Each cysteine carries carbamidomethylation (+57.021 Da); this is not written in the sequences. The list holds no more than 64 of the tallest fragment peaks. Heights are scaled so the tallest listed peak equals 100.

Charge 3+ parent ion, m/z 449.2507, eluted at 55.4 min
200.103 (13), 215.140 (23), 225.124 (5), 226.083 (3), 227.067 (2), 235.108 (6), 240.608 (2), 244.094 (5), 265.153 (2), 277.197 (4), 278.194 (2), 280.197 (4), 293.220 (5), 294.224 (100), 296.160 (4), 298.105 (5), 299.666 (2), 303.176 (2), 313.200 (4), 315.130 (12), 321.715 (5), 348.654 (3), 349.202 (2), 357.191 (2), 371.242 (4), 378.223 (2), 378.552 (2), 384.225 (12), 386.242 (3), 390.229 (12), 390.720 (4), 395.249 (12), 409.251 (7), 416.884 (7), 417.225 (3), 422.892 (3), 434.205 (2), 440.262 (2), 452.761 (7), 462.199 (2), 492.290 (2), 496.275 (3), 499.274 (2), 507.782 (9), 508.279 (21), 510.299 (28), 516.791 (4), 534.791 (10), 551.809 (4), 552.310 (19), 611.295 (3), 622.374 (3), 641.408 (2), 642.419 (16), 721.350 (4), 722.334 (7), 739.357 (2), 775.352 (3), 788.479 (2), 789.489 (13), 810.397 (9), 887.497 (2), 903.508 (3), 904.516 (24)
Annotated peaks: 294.224 y2 +LR[Label:13C(6)], 409.251 y3 +D, 510.299 y4 +T, 642.419 y5 +K[Label:2H(4)], 321.715 y5++, 789.489 y6 +F, 395.249 y6++, 904.516 y7 +D, 452.761 y7++, 516.791 y8++ +Q, 552.310 y9++ +A, 277.197 y2-NH3, 492.290 y4-H2O, 313.200 y5-NH3++, 386.242 y6-H2O++, 887.497 y7-NH3, 507.782 y8-H2O++, 508.279 y8-NH3++, 225.124 b2-H2O, 296.160 b3-H2O, 215.140 a2, 200.103 internal-AQ, 244.094 internal-QD, 280.197 internal-FK[Label:2H(4)], 315.130 internal-AQD, 349.202 internal-K[Label:2H(4)]TD, 462.199 internal-AQDF, 496.275 internal-DFK[Label:2H(4)]T
Interpretation: EIAQDFK[Label:2H(4)]TDLR[Label:13C(6)] (prob. 0.99)
Elemental formula: C52[13C]6H90[2H]4N16O20
Intensity explained: 71%
Bonds covered: 8 of 10
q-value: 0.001
Observed mass: 1344.730 Da

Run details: The sample under study is from Homo sapiens. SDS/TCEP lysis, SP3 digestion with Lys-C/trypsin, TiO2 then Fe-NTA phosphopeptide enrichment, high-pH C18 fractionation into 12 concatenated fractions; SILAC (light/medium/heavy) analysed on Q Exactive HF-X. Sample details: strain: Jurkat (CD22BBz CAR clone) co-incubated with NALM6; material: cells; time: 15 min co-incubation; extract: phosphopeptides (TiO2 and Fe-NTA enrichment); fraction: high pH fraction 11. The proteins underwent trypsin digestion. These are HCD spectra acquired on Q Exactive HF-X.